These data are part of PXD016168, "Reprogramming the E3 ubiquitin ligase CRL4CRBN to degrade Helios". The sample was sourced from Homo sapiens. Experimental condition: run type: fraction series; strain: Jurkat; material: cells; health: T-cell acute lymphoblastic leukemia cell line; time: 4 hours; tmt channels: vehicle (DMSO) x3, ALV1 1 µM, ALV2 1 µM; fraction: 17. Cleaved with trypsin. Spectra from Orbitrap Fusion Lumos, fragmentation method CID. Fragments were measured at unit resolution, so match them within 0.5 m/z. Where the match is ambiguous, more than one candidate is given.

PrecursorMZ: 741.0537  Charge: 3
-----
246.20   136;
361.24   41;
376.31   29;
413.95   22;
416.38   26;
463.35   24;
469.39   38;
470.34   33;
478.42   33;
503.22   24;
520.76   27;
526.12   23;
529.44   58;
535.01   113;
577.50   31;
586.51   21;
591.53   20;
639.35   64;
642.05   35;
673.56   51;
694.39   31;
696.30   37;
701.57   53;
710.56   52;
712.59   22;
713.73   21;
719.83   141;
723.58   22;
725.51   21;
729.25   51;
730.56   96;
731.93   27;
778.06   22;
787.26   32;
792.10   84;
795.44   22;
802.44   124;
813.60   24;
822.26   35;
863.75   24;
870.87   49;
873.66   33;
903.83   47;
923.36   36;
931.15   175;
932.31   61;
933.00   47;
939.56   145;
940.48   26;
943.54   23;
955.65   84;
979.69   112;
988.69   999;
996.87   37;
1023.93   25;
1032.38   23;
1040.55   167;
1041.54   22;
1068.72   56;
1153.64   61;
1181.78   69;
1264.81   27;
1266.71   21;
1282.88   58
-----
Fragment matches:
y2+ 246.20
y3+ 361.24
b2+ 416.38
b3+ 529.44
b9++ 535.01
y9++ 577.50
b4+ 586.51
b10++ 591.53
y5+ 639.35
b11++ 642.05
b5+ 673.56
b12++ 710.56
b6-H2O+ 712.59
b6+ 730.56
b13++ 792.10
y6+ 802.44
b14++ 873.66
b15++ 931.15
y7+ 939.56
y7+ 13C 940.48
b8+ 955.65
b16-H2O++ 979.69
b16++ 988.69
y8+ 1040.55
y8+ 13C 1041.54
b9+ 1068.72
y9+ 1153.64
b10+ 1181.78
b11-H2O+ 1264.81
y10+ 1266.71
b11+ 1282.88
Likeliest peptide: [TMT6plex]-SVIGSGPQLLTHYYDDAR
Assignment confidence: 0.99
PTMs: a TMT 6/10/11-plex tag on the N-terminus
Monoisotopic mass: 2220.1378 Da
Share of listed intensity explained: 72%
Bonds covered: 14 of 17
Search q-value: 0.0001
Neutral mass: 2220.139 Da
Order not shown by the fragments: S1-V2, P7-Q8, A17-R18